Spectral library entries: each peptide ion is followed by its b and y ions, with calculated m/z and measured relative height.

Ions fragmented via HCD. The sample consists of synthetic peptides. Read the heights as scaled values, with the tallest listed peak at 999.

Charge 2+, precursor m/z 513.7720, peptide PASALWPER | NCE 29
1) 169.097;410 "b2"
2) 175.119;120 "y1"
3) 256.129;180 "b3"
4) 327.166;220 "b4"
5) 401.214;360 "y3"
6) 440.250;130 "b5"
7) 587.294;509 "y4"
8) 626.330;40 "b6"
9) 700.378;360 "y5"
10) 771.415;220 "y6"
11) 858.447;999 "y7"
12) 929.484;539 "y8"

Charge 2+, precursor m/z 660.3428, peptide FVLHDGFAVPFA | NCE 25
1) 237.123;60 "y2"
2) 334.176;999 "y3"
3) 433.245;20 "y4"
4) 444.224;10 "b8(2+)"
5) 493.758;20 "b9(2+)"
6) 497.287;20 "b4"
7) 542.285;60 "b10(2+)"
8) 612.314;20 "b5"
9) 816.404;30 "b7"
10) 887.441;190 "b8"
11) 986.509;899 "b9"

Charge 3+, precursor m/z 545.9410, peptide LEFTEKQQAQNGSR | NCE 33
1) 175.119;70 "y1"
2) 243.134;749 "b2"
3) 262.151;30 "y2"
4) 319.172;130 "y3"
5) 390.202;30 "b3"
6) 433.215;300 "y4"
7) 491.250;30 "b4"
8) 508.765;370 "y9(2+)"
9) 538.275;10 "b9(2+)"
10) 561.274;310 "y5"
11) 573.286;220 "y10(2+)"
12) 620.293;30 "b5"
13) 623.810;440 "y11(2+)"
14) 632.311;430 "y6"
15) 697.345;999 "y12(2+)"
16) 760.370;450 "y7"
17) 761.866;240 "y13(2+)"
18) 876.446;20 "b7"
19) 888.428;480 "y8"
20) 1016.523;120 "y9"
21) 1075.542;10 "b9"
22) 1145.566;70 "y10"
23) 1246.613;20 "y11"

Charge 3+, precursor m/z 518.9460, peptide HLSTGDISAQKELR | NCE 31
1) 175.119;380 "y1"
2) 251.150;729 "b2"
3) 273.174;60 "y4(2+)"
4) 288.203;330 "y2"
5) 338.182;80 "b3"
6) 372.722;90 "y6(2+)"
7) 406.201;90 "b8(2+)"
8) 416.238;260 "y7(2+)"
9) 417.246;230 "y3"
10) 439.230;60 "b4"
11) 472.780;549 "y8(2+)"
12) 496.251;40 "b5"
13) 530.293;40 "y9(2+)"
14) 545.341;250 "y4"
15) 558.804;130 "y10(2+)"
16) 611.278;759 "b6"
17) 634.318;130 "b12(2+)"
18) 652.844;999 "y12(2+)"
19) 673.399;280 "y5"
20) 709.386;360 "y13(2+)"
21) 724.362;230 "b7"
22) 744.436;300 "y6"
23) 811.394;120 "b8"
24) 831.468;440 "y7"
25) 882.432;40 "b9"
26) 1010.490;50 "b10"
27) 1116.601;50 "y10"

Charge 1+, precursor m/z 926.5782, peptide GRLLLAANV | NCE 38
1) 214.130;999 "b2"
2) 232.129;250 "y2"
3) 327.214;400 "b3"
4) 440.298;500 "b4"
5) 487.287;150 "y5"
6) 553.382;350 "b5"
7) 624.419;350 "b6"
8) 695.456;350 "b7"
9) 713.456;300 "y7"
10) 809.499;350 "b8"

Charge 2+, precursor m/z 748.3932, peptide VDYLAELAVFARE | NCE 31
1) 215.103;180 "b2"
2) 304.162;60 "y2"
3) 375.199;150 "y3"
4) 378.166;649 "b3"
5) 491.250;110 "b4"
6) 522.267;370 "y4"
7) 562.287;80 "b5"
8) 621.336;420 "y5"
9) 691.330;110 "b6"
10) 692.373;849 "y6"
11) 804.414;40 "b7"
12) 805.457;569 "y7"
13) 875.451;50 "b8"
14) 934.499;679 "y8"
15) 1005.536;999 "y9"
16) 1118.620;260 "y10"
17) 1281.684;70 "y11"
18) 1396.711;40 "y12"

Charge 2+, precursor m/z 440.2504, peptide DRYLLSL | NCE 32
1) 132.102;699 "y1"
2) 219.134;789 "y2"
3) 272.135;180 "b2"
4) 435.199;270 "b3"
5) 548.283;999 "b4"
6) 661.367;889 "b5"
7) 748.399;440 "b6"

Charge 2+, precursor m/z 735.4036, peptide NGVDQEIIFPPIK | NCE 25
1) 147.113;60 "y1"
2) 172.072;210 "b2"
3) 271.140;420 "b3"
4) 357.250;70 "y3"
5) 386.167;90 "b4"
6) 454.302;999 "y4"
7) 514.226;30 "b5"
8) 542.824;20 "y9(2+)"
9) 601.371;320 "y5"
10) 643.268;70 "b6"
11) 714.455;270 "y6"
12) 756.352;80 "b7"
13) 827.539;280 "y7"
14) 869.436;90 "b8"
15) 956.582;200 "y8"
16) 1016.505;170 "b9"
17) 1084.640;160 "y9"
18) 1199.667;799 "y10"
19) 1298.735;40 "y11"
20) 1323.694;20 "b12"

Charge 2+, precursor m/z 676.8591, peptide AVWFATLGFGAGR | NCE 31
1) 171.113;140 "b2"
2) 175.119;150 "y1"
3) 232.140;80 "y2"
4) 303.178;50 "y3"
5) 357.192;430 "b3"
6) 360.199;180 "y4"
7) 504.261;120 "b4"
8) 507.267;150 "y5"
9) 564.289;909 "y6"
10) 575.298;60 "b5"
11) 676.345;50 "b6"
12) 677.373;959 "y7"
13) 778.421;789 "y8"
14) 849.458;999 "y9"
15) 996.526;739 "y10"
16) 1182.605;190 "y11"

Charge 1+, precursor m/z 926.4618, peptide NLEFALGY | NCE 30
1) 182.081;60 "y1"
2) 228.134;999 "b2"
3) 239.103;110 "y2"
4) 352.187;110 "y3"
5) 357.177;849 "b3"
6) 423.224;20 "y4"
7) 504.245;300 "b4"
8) 570.292;20 "y5"
9) 575.282;300 "b5"
10) 688.366;50 "b6"
11) 745.388;20 "b7"

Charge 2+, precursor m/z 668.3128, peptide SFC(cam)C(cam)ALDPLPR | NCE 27
1) 175.119;30 "y1"
2) 235.108;100 "b2"
3) 272.172;230 "y2"
4) 385.256;20 "y3"
5) 395.138;140 "b3"
6) 471.247;10 "y8(2+)"
7) 482.309;999 "y4"
8) 551.263;390 "y9(2+)"
9) 555.169;30 "b4"
10) 597.336;300 "y5"
11) 624.797;20 "y10(2+)"
12) 626.206;70 "b5"
13) 710.420;260 "y6"
14) 739.290;40 "b6"
15) 781.457;310 "y7"
16) 854.317;40 "b7"
17) 941.487;360 "y8"
18) 1064.454;30 "b9"
19) 1101.518;240 "y9"

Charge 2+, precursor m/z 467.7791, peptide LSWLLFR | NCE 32
1) 175.119;250 "y1"
2) 201.123;260 "b2"
3) 322.187;220 "y2"
4) 387.203;80 "b3"
5) 435.271;689 "y3"
6) 548.355;949 "y4"
7) 734.435;999 "y5"
8) 821.467;919 "y6"

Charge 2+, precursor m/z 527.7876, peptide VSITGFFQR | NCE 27
1) 175.119;30 "y1"
2) 187.108;190 "b2"
3) 300.192;30 "b3"
4) 303.178;30 "y2"
5) 378.195;50 "y6(2+)"
6) 401.239;80 "b4"
7) 434.737;90 "y7(2+)"
8) 450.246;90 "y3"
9) 478.253;10 "y8(2+)"
10) 597.314;110 "y4"
11) 654.336;629 "y5"
12) 755.383;999 "y6"
13) 868.468;330 "y7"
14) 955.500;310 "y8"

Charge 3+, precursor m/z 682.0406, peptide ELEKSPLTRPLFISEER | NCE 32
1) 175.119;140 "y1"
2) 243.134;160 "b2"
3) 304.162;250 "y2"
4) 372.177;40 "b3"
5) 500.271;20 "b4"
6) 520.236;40 "y4"
7) 527.798;20 "b9(2+)"
8) 573.817;10 "y9(2+)"
9) 587.304;50 "b5"
10) 624.341;50 "y10(2+)"
11) 633.320;30 "y5"
12) 680.883;40 "y11(2+)"
13) 729.409;989 "y12(2+)"
14) 772.925;999 "y13(2+)"
15) 780.389;30 "y6"
16) 836.973;450 "y14(2+)"
17) 870.980;10 "b15(2+)"
18) 893.473;40 "y7"
19) 901.494;380 "y15(2+)"
20) 958.036;20 "y16(2+)"
21) 990.525;100 "y8"